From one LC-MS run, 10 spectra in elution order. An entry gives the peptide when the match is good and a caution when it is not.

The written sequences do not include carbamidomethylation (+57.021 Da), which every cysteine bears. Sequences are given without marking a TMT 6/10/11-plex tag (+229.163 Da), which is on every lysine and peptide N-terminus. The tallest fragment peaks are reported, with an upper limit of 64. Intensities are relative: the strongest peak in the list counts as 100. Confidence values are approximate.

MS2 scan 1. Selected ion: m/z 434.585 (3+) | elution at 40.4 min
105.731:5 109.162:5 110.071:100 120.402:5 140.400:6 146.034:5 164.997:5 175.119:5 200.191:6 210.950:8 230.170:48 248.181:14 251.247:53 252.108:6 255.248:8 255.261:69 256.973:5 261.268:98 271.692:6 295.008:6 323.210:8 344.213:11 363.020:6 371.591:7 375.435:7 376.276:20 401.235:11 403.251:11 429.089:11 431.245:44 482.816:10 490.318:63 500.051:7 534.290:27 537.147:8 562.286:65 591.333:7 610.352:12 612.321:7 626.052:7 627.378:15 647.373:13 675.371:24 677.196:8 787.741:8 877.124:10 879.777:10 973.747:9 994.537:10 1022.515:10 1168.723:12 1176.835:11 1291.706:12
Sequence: NSMIHNK (strong, 90%)
Modified residues: only the fixed ones
Elemental formula: C50[13C]8H98N14[15N]2O15S
Intensity explained: 48%
Backbone bonds with an ion: 6 of 6
Measured neutral mass: 1300.733 Da
Stretches of unproven order: none
Ion assignments: y1+ +K = 376.276; y2+ +N = 490.318; y3+ +H = 627.378; b1+ +N = 344.213; b2+ +S = 431.245; b3+ +M = 562.286; b4+ +I = 675.371; y3-NH3+ = 610.352; a2+ = 403.251; a3+ = 534.290; a4+ = 647.373; int(HN) = 252.108; immonium H = 110.071; intact tag = 230.170

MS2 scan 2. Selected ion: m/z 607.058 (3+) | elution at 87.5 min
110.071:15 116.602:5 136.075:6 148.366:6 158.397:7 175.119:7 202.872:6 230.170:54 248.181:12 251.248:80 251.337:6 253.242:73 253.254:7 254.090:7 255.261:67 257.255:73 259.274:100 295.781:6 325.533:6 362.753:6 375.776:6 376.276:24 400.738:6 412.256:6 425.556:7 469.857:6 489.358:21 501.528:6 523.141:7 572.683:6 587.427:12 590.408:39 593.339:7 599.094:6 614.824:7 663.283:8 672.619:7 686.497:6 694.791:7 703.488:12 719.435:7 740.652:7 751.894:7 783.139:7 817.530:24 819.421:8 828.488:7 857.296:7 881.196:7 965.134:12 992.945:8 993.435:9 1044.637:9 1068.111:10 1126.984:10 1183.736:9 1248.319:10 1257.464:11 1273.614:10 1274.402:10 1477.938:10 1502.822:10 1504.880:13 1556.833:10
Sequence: KVTSQNITLK (strong, 90%)
Modified residues: only the fixed ones
Elemental formula: C73[13C]12H150N17[15N]3O22
Intensity explained: 19%
Backbone bonds with an ion: 7 of 9
Measured neutral mass: 1818.152 Da
Stretches of unproven order: T3-Q5
Ion assignments: y1+ +K = 376.276; y2+ +L = 489.358; y3+ +T = 590.408; y4+ +I = 703.488; y5+ +N = 817.530; b1+ +K = 587.427; b2+ +V = 686.497; intact tag = 230.170

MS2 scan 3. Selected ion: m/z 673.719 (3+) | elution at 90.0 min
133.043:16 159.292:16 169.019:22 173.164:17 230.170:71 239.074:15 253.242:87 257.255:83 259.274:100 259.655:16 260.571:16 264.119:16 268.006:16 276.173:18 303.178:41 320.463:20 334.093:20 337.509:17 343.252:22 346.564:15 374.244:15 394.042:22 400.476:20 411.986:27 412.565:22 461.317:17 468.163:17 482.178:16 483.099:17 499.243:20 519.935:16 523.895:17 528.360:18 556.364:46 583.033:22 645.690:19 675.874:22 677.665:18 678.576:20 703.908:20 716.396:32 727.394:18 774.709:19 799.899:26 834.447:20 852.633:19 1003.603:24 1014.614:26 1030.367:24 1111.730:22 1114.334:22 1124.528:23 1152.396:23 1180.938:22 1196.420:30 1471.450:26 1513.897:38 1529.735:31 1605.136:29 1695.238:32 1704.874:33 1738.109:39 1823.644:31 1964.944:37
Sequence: IVNCAQTLTKEQR (weak, 45%)
Measured neutral mass: 2018.135 Da
Ion assignments: y2+ +QR = 303.178; y6+ = 1003.603; b1+ +I = 343.252; b3+ +VN = 556.364; b4+ +C = 716.396; immonium C(cam) = 133.043; intact tag = 230.170

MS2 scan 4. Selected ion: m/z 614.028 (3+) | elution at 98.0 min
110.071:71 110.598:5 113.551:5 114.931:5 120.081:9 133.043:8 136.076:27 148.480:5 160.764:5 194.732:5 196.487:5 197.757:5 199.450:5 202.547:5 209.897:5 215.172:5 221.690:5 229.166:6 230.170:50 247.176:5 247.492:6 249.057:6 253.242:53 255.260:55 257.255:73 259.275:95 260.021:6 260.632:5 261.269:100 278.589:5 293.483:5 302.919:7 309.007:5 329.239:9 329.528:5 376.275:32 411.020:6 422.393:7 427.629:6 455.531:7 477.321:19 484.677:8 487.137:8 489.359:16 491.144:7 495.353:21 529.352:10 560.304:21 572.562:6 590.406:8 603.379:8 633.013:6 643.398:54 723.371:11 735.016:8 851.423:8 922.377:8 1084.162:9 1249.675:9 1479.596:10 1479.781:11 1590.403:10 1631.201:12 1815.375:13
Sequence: VLSNHNLNEITK (moderate, 70%)
Measured neutral mass: 1839.062 Da
Ion assignments: y1+ +K = 376.275; y2+ +T = 477.321; y3+ +I = 590.406; b1+ +V = 329.239; b3+ +LS = 529.352; b4+ +N = 643.398; immonium H = 110.071; intact tag = 230.170

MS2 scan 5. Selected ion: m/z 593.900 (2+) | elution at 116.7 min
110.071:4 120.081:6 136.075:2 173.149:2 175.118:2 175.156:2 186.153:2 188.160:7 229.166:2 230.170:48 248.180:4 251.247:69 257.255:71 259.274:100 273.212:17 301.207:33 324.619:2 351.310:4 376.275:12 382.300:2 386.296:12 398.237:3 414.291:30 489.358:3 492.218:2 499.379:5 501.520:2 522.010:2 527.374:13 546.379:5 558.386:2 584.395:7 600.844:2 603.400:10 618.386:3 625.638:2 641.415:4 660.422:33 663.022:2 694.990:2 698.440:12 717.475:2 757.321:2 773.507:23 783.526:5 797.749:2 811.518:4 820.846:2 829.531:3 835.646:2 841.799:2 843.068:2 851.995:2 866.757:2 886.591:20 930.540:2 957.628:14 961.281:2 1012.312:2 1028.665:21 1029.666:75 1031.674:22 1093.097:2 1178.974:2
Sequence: ALINAVK (weak, 50%)
Measured neutral mass: 1185.785 Da
Ion assignments: y1+ +K = 376.275; y3+ +AV = 546.379; y4+ +N = 660.422; y5+ +I = 773.507; y6+ +L = 886.591; b1+ +A = 301.207; b2+ +L = 414.291; b3+ +I = 527.374; b4+ +N = 641.415; b6+ +AV = 811.518; a1+ = 273.212; a2+ = 386.296; a3+ = 499.379; a6+ = 783.526; int(INAV) = 398.237; intact tag = 230.170

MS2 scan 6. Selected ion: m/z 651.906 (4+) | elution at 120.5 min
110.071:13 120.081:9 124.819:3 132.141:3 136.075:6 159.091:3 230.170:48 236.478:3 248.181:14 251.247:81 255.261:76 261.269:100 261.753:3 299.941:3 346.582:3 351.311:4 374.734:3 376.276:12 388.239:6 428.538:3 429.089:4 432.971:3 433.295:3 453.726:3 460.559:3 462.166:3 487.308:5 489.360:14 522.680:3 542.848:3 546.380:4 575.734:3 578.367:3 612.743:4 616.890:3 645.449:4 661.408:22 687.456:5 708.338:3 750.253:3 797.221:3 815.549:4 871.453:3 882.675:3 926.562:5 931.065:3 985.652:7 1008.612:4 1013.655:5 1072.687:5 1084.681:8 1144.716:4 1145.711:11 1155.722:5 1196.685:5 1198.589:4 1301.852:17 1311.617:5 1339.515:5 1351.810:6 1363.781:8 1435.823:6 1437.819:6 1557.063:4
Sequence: AKANGLAAVGQFKGDIK (strong, 90%)
Modified residues: only the fixed ones
Elemental formula: C107[13C]16H206N26[15N]4O30
Intensity explained: 22%
Backbone bonds with an ion: 6 of 16
Measured neutral mass: 2603.595 Da
Stretches of unproven order: A1-L6, V9-K13, G14-D15
Ion assignments: y1+ +K = 376.276; y2+ +I = 489.360; y4+ +GD = 661.408; b6+ = 1013.655; b7+ +A = 1084.681; b7++ = 542.848; b8+ +A = 1155.722; b8++ = 578.367; a6+ = 985.652; immonium F = 120.081; intact tag = 230.170

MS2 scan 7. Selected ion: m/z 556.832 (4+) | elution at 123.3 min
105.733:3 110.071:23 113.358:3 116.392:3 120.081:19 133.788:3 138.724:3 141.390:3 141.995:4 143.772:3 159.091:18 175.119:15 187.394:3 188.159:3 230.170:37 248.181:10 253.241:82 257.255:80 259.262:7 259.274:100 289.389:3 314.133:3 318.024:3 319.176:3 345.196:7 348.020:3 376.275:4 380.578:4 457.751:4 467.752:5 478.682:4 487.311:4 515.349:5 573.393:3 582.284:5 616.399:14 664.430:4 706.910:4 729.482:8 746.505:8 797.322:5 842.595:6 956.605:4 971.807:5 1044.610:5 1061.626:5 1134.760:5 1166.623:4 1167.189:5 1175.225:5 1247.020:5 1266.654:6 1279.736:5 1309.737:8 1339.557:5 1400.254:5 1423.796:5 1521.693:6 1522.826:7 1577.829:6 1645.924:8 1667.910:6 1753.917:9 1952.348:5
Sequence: DKVNTFWEITKR (strong, 90%)
Modified residues: only the fixed ones
Elemental formula: C94[13C]12H169N22[15N]3O26
Intensity explained: 23%
Backbone bonds with an ion: 6 of 11
Measured neutral mass: 2223.299 Da
Stretches of unproven order: K2-V3, T5-F6, W7-E8, I9-K11
Ion assignments: y1+ +R = 175.119; y4+ +ITK = 746.505; y6+ +WE = 1061.626; y8+ +TF = 1309.737; y9+ +N = 1423.796; b1+ +D = 345.196; y2-NH3+ = 515.349; y3-NH3+ = 616.399; y4-NH3+ = 729.482; y6-NH3+ = 1044.610; immonium F = 120.081; immonium W = 159.091; intact tag = 230.170

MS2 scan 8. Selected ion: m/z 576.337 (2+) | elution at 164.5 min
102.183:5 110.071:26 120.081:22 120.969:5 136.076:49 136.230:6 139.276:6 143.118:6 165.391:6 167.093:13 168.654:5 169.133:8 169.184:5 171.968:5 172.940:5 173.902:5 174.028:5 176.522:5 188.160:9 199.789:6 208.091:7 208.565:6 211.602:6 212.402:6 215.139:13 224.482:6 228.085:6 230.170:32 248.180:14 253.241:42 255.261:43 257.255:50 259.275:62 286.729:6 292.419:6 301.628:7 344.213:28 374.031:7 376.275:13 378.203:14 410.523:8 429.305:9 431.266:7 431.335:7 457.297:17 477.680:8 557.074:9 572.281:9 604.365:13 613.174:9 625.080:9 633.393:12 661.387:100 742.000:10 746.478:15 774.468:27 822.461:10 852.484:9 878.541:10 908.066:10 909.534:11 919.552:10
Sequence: no reliable match
Measured neutral mass: 1150.659 Da

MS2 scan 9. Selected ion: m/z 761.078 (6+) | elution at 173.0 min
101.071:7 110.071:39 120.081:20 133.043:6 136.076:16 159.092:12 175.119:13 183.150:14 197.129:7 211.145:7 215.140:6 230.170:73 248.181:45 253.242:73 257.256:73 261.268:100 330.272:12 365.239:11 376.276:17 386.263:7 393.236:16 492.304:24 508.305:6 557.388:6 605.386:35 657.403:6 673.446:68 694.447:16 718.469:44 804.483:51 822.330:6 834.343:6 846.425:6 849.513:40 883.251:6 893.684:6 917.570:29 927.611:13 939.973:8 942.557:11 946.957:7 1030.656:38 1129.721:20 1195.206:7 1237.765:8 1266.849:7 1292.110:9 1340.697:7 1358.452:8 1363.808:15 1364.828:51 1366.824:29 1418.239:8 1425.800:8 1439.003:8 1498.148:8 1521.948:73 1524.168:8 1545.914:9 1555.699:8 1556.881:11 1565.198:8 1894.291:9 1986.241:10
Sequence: unassigned
Measured neutral mass: 4560.424 Da

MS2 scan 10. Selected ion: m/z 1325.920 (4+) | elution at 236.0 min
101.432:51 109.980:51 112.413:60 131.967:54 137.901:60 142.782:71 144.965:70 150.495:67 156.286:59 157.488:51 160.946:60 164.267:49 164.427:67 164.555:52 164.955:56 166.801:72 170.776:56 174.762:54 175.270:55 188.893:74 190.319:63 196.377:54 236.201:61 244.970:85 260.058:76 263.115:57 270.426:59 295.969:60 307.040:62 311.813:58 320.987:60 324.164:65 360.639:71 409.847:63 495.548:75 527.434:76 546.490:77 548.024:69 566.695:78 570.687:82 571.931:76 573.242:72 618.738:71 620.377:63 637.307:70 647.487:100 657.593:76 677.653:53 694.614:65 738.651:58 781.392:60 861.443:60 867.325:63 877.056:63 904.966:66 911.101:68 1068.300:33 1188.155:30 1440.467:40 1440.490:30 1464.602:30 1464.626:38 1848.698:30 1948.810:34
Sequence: no confident match
Measured neutral mass: 5299.651 Da

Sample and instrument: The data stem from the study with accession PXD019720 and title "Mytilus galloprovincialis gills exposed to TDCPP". Derived from Mytilus galloprovincialis. Conditions of this sample: run type: fraction series; material: gills; mixed conditions: control, solvent control (acetone) and TDCPP 10 µg/L at 7 and 28 days; extract: high pH reversed-phase peptide fraction; fraction: fraction 8. Digest: trypsin. For these measurements the instrument was LTQ Orbitrap Elite.